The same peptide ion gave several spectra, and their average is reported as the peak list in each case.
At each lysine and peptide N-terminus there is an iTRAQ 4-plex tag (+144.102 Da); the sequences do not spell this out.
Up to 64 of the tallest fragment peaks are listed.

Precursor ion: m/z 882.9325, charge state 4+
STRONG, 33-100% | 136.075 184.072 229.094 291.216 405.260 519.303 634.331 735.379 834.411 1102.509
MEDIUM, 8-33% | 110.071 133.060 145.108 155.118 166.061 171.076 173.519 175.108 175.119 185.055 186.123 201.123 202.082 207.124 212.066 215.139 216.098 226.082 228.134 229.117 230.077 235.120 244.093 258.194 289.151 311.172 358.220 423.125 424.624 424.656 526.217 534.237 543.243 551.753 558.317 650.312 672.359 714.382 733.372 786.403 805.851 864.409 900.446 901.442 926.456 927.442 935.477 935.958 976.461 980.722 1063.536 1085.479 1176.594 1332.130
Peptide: IWNNNNSDITTIEPHTLQNEDSITDNNK (prob. 90%)
Calculated mass: 3527.7008 Da
Share of listed intensity explained: 35%
From protein: MATH and LRR domain-containing protein PFE0570w (PFE0570w, Q8I3Z1)
Position in protein: 240-267
Organism: Plasmodium falciparum
Residues whose order the peaks leave open: W2-N3, S7-D8, I9-I23
Peak annotations:
110.071	imm. H
145.108	cleaved tag
258.194	b1
291.216	y1
405.260	y2
519.303	y3
558.317	b3
634.331	y4
672.359	b4
735.379	y5
786.403	b5
900.446	b6
926.456	y15-H2O++
1085.479	b8-NH3
1102.509	b8
1332.130	b22-H2O++

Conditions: Source organism: Plasmodium falciparum. Acquired with HCD fragmentation.